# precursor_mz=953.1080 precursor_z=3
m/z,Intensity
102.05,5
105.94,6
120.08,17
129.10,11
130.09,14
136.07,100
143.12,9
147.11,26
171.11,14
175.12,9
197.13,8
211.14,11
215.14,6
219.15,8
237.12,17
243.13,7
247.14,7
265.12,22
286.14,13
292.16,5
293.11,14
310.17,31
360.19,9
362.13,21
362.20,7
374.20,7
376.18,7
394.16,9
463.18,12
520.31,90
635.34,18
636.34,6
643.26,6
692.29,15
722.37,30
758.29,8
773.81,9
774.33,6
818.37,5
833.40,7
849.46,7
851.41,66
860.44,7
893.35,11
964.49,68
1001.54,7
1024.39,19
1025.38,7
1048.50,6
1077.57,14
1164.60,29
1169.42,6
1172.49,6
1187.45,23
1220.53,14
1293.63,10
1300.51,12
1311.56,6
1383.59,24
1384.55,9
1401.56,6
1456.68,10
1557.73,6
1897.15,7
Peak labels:
ion	m/z
y1 +K	147.11
y2 +Y	310.17
y4 +PL	520.31
y6 +SD	722.37
y7 +E	851.41
y8 +L	964.49
y9 +L	1077.57
y10 +S	1164.60
b2 +VA	171.11
b3 +D	286.14
b8	893.35
b9 +M	1024.39
b10 +Y	1187.45
y1-H2O	129.10
y1-NH3	130.09
y2-H2O	292.16
y7-H2O	833.40
a2	143.12
internal-IT-H2O	197.13
internal-PL	211.14
internal-IT	215.14
internal-TY-CO	237.12
internal-LE	243.13
internal-TY	265.12
internal-YE	293.11
internal-PLY	374.20
internal-TYE	394.16
imm. E	102.05
imm. F	120.08
imm. Y	136.07
Call: VADFSDEEMYITYESLLESDPLYK (prob. 99%)
Monoisotopic mass: 2856.2939 Da; Share of listed intensity explained: 69%; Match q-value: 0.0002; Protein match: Bet v I/Major latex protein domain-containing protein (AXG93_698s1070, A0A176VEK5); Protein positions: 72-95; Measured neutral mass: 2856.302 Da; Stretches of unproven order: V1-A2, F4-E8, I11-E14, S19-D20, P21-L22

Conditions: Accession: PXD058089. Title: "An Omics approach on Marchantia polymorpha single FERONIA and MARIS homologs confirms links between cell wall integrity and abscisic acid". This sample is of Marchantia polymorpha origin. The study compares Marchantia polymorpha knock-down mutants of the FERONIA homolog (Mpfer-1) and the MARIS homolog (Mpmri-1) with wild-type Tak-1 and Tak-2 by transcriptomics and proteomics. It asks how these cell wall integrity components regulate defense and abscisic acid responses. Experimental condition: run type: fraction series; material: thallus with rhizoids; pooled conditions: Tak-1, Tak-2, Mpfer-1, Mpmri-1; extract: strong cation exchange fractionation; fraction: SCX fraction 7. The peptides result from digestion with trypsin. Spectra were recorded on Q Exactive Plus using HCD fragmentation.